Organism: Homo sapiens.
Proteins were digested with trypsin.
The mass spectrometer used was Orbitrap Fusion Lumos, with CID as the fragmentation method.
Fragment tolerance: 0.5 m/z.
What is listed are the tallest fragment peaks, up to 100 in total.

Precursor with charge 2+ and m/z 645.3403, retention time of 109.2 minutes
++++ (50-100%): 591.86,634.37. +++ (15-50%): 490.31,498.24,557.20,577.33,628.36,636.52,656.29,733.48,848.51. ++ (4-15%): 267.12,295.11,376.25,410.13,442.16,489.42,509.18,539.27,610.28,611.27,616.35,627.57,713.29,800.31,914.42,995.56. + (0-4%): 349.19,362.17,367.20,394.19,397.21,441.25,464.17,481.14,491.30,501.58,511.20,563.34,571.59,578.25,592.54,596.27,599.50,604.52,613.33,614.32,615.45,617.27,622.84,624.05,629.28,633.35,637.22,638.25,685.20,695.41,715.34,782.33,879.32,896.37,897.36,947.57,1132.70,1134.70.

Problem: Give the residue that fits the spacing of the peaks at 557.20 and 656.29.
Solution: Gap: 99.09 | Match: valine (V) | Residue mass: 99.07

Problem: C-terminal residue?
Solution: Residue: lysine (K).

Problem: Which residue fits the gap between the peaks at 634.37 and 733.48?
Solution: Gap of 99.11 observed, consistent with residue mass 99.07 for valine (V).

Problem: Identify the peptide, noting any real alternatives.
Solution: {"FFFDVGSNK[TMT6plex]": "high"}

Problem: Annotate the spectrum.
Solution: 267.12: a2, 295.11: b2, 367.20: y5^2, 376.25: y1, 442.16: b3, 490.31: y2, 491.30: y2 M+1, 498.24: y7^2, 539.27: b4-H2O, 557.20: b4, 577.33: y3, 578.25: y3 M+1, 616.35: y4-H2O, 628.36: a5, 634.37: y4, 636.52: p-H2O^2, 656.29: b5, 713.29: b6, 733.48: y5, 782.33: b7-H2O, 800.31: b7, 848.51: y6, 914.42: b8, 995.56: y7